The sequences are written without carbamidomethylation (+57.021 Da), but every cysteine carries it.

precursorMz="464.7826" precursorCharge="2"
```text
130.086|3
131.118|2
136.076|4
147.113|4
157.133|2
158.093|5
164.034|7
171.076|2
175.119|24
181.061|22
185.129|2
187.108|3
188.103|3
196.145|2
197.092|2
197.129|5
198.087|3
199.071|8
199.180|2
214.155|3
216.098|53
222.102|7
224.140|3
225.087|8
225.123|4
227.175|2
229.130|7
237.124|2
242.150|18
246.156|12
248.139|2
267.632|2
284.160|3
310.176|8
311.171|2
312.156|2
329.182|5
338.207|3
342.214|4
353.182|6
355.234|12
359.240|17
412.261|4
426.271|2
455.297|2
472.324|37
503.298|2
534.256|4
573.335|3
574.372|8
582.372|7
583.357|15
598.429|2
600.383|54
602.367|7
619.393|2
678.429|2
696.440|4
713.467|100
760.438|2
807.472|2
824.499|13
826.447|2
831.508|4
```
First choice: SQLQLIAR
Probability: 0.99
Modifications: none
Formula: C40H73N13O12
Precursor mass error: +0.5 ppm
Explained intensity: 73%
Species: Cajanus cajan
Precursor neutral mass: 927.551 Da
Residues the ladder does not order: S1-Q2
Ions assigned: internal IA-28 (157.133); y1-17 (158.093); y1 (175.119); internal IA (185.129); a2 (188.103); b2-18 (198.087); b2-17 (199.071); internal LI-28 (199.180); internal QL-28 (214.155); b2 (216.098); internal LI (227.175); y2-17 (229.130); internal QL (242.150); y2 (246.156); b3-18 (311.171); b3-17 (312.156); b3 (329.182); y3-17 (342.214); internal LQL (355.234); y3 (359.240); internal QLIA (426.271); y4-17 (455.297); y4 (472.324); y5-17 (583.357); y5 (600.383); y6-17 (696.440); y6 (713.467); y7-17 (824.499)

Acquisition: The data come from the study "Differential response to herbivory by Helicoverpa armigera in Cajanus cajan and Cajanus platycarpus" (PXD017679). Sample from Cajanus cajan. Sample details: material: leaf. The digest was prepared with trypsin. Data were collected on Q Exactive HF.